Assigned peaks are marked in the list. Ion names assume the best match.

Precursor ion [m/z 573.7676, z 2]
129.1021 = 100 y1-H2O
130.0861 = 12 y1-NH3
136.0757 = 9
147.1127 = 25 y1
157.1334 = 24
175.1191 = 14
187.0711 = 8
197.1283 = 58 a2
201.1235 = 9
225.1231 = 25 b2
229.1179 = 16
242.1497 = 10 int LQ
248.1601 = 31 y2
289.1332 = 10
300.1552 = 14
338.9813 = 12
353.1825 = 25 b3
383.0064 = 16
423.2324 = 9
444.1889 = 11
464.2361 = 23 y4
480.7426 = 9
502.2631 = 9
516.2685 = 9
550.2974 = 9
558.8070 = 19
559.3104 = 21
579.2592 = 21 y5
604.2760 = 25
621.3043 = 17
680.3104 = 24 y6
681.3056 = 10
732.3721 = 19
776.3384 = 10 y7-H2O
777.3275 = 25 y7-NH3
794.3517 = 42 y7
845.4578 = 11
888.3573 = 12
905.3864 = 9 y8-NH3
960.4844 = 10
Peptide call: (-17.03)-QLQNTDSETK
Match confidence: near certain, 99%
Alternative assignments: none found
Mods: cyclisation to pyroglutamate on the N-terminus; Formula: C46H75N13O21; Monoisotopic mass: 1145.5200 Da; Precursor error: +0.5 ppm; Cleavages seen: 7 of 9; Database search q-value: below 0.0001; Protein's organism: Dicentrarchus labrax; Measured neutral mass: 1145.521 Da

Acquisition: Biological source: Dicentrarchus labrax. Sample details: material: blood serum. Enzymatic digestion was performed using trypsin. Tandem mass spectra were obtained on Orbitrap Exploris 480.